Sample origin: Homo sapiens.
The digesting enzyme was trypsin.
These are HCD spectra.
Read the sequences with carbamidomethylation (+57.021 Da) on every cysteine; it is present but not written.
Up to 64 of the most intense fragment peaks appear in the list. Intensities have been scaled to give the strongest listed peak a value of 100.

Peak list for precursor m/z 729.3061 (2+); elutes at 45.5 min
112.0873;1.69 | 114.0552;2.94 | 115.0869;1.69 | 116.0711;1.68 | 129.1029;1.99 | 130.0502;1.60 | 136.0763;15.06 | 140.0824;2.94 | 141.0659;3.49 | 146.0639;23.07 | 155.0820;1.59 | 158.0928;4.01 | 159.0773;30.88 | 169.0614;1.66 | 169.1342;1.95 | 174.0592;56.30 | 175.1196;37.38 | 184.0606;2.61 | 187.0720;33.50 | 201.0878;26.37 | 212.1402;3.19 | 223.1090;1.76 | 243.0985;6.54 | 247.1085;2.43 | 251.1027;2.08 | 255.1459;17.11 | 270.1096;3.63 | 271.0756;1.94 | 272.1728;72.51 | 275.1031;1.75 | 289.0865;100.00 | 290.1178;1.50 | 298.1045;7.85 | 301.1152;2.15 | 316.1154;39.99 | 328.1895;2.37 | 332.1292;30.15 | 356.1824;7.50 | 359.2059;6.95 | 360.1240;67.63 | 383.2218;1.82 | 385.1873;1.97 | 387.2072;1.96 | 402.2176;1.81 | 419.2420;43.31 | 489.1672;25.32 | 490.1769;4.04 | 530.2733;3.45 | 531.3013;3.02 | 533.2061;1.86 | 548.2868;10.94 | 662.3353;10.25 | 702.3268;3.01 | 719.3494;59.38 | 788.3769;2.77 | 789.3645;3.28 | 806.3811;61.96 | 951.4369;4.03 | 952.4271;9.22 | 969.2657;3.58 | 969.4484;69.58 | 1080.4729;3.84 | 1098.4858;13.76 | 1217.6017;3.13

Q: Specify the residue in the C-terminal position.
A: Arginine (R).

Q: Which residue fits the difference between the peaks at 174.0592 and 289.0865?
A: Difference 115.0273, in line with aspartate (D) (residue mass 115.0269).

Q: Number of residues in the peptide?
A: 12 residues.

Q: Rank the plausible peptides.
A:
#1 [+42.0106]-MDAEYSGNEFPR 99%

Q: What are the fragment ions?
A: y1 175.1196; y2 272.1728; y3 419.2420; y4 548.2868; y5 662.3353; y6 719.3494; y7 806.3811; y8 969.4484; y9 1098.4858; b1 174.0592; b2 289.0865; b3 360.1240; b4 489.1672; y1-NH3 158.0928; y2-NH3 255.1459; y3-NH3 402.2176; y4-H2O 530.2733; y6-NH3 702.3268; y7-H2O 788.3769; y8-H2O 951.4369; y8-NH3 952.4271; y9-H2O 1080.4729; b2-H2O 271.0756; a1 146.0639; a3 332.1292; internal DA-CO 159.0773; internal DA 187.0720; internal AE 201.0878; internal YS-CO 223.1090; internal YS 251.1027; internal DAE-H2O 298.1045; internal GNE 301.1152; internal DAE 316.1154; R-NH3 immonium 112.0873; Y immonium 136.0763